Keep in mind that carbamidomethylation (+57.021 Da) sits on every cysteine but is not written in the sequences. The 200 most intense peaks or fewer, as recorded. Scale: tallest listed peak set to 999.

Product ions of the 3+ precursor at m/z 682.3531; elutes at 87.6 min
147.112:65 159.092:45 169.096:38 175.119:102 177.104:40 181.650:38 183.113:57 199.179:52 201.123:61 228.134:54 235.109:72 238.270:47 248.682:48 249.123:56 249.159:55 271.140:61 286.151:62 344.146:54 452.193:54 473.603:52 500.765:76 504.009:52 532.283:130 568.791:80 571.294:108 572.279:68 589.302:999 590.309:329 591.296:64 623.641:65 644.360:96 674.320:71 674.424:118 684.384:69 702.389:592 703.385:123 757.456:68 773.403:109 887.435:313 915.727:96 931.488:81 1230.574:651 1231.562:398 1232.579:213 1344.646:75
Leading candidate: DFSRPAVNLDDILGTQQR (99%)
Elemental formula: C87H141N27O30; Calculated mass: 2044.0338 Da; Share of listed intensity explained: 62%; Bonds covered: 8 of 17; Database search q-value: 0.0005; Protein's organism: Saccharomyces cerevisiae; Residues whose order the peaks leave open: D1-A6, V7-N8, T15-Q17
Peaks accounted for:
y(5): 589.302
b(11): 1230.574
y(6): 702.389
y(5) M+1: 590.309
b(8): 887.435
y(4): 532.283
y(5)-H2O: 571.294
y(1): 175.119
b(9) 2+: 500.765
a(2): 235.109
b(6): 674.320
y(6)-H2O: 684.384
y(5)-NH3: 572.279
y(2)-NH3: 286.151
internal NL: 228.134
internal LDD: 344.146
internal PA: 169.096

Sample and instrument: Organism(s): Saccharomyces cerevisiae. Recorded for this sample: strain: S288c (ATCC 204508); material: tryptic digest of whole cells with spiked-in protein digests; spike-in mixture: sample 1. Protease: trypsin. Tandem mass spectra were obtained on Q Exactive by means of HCD fragmentation.